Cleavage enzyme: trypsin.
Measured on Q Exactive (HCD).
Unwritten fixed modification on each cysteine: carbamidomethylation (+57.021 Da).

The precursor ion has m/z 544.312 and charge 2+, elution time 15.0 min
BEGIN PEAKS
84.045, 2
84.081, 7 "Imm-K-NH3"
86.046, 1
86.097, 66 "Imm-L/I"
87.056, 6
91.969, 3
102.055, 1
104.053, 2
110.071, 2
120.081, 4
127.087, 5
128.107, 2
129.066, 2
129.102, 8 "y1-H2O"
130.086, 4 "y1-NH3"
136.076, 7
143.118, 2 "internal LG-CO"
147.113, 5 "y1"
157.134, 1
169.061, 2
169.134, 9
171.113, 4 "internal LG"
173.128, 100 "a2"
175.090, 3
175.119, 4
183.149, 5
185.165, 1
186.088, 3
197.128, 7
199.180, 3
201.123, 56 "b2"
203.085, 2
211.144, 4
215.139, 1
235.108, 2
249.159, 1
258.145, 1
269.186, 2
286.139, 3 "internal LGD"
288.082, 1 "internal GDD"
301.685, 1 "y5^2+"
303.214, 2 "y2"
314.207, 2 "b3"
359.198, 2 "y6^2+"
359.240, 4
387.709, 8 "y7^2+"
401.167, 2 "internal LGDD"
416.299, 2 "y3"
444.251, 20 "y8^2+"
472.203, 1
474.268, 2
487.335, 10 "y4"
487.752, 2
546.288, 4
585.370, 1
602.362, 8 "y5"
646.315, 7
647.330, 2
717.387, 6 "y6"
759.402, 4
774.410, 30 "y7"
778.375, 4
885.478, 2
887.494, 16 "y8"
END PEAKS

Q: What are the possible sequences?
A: SLLGDDALRK, 99%

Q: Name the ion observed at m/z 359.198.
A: The signal at m/z 359.198 is annotated y6^2+: the last 6 residues (DDALRK), charge 2+.

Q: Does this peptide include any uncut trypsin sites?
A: Yes, 1: after R9.

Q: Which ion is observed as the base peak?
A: The ion a2 gives the peak at m/z 173.128; it corresponds to the first 2 residues (SL), charge 1+, minus CO.

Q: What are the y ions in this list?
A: y1, y2, y3, y4, y5, y6, y7 and y8.